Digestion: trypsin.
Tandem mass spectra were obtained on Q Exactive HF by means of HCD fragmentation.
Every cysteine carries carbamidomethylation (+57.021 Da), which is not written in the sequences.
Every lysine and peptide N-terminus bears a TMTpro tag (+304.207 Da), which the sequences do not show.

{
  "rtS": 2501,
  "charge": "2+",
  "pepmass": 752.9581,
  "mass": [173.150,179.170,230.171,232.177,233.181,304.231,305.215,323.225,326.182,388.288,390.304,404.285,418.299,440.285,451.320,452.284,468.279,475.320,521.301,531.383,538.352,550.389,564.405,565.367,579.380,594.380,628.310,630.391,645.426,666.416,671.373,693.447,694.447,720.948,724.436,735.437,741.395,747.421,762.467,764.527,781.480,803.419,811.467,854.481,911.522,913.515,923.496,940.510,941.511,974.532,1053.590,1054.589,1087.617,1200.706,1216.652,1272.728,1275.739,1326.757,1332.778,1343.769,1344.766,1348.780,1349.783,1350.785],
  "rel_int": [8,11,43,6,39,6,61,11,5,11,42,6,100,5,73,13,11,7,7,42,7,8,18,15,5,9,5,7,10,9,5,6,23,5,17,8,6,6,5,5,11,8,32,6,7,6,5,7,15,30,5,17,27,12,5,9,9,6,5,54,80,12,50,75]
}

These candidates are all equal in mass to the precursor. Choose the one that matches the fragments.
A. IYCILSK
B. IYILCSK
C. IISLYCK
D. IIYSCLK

D
Number of matched b and y ions: 8 for A, 7 for B, 6 for C and 12 for D.

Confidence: 0.99
Assignments: 451.320 is y1, 564.405 is y2, 724.436 is y3, 811.467 is y4, 974.532 is y5, 1087.617 is y6, 418.299 is b1, 531.383 is b2, 694.447 is b3, 781.480 is b4, 941.511 is b5, 1054.589 is b6, 923.496 is b5-H2O, 390.304 is a1, 913.515 is a5, 305.215 is whole tag